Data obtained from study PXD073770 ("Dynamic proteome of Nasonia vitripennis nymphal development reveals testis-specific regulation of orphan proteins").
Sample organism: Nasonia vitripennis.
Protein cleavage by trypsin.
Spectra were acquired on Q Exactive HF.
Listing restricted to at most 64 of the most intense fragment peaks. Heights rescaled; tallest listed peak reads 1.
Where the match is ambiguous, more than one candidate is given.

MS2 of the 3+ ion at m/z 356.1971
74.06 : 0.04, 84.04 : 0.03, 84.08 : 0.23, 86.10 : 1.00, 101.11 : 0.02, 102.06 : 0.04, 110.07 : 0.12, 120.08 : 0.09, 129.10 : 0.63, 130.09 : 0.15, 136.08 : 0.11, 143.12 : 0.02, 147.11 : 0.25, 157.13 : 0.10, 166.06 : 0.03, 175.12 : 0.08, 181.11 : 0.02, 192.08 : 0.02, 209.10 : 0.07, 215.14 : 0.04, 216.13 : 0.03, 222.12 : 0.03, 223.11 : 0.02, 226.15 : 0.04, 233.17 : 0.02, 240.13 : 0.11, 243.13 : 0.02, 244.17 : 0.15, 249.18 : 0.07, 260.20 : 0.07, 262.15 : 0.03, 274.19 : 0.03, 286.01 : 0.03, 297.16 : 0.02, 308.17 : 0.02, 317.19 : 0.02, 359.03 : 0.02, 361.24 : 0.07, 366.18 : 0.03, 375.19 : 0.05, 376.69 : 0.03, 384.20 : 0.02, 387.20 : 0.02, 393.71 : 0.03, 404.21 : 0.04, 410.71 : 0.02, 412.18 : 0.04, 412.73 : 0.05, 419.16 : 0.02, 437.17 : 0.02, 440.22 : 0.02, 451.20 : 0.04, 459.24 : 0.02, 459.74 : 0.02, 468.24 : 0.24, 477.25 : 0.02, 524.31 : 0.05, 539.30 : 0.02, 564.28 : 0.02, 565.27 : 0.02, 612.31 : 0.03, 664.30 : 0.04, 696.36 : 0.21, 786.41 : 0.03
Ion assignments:
- y1 +K, 147.11
- y1++, 74.06
- y2 +L, 260.20
- y3 +T, 361.24
- y4 +Y, 524.31
- y6 +GD, 696.36
- y7++ +K, 412.73
- y8++ +E, 477.25
- b2 +IE, 243.13
- y1-H2O, 129.10
- y1-NH3, 130.09
- y7-NH3++, 404.21
- y8-H2O++, 468.24
- a2, 215.14
- internal GDYT, 437.17
- Imm-E-H2O, 84.04
- Imm-K-NH3, 84.08
- Imm-L/I, 86.10
- Imm-K, 101.11
- Imm-E, 102.06
- Imm-Y, 136.08
Candidates:
#1 IEKGDYTLK	0.99
PTMs: none | Calculated mass: 1065.5706 Da | Precursor error: -1.1 ppm | Explained intensity: 66% | Bond coverage: 7 of 8 | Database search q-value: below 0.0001 | Source protein: Tripeptidyl-peptidase 2 (100122357, A0A7M7IQV3) | Precursor neutral mass: 1065.569 Da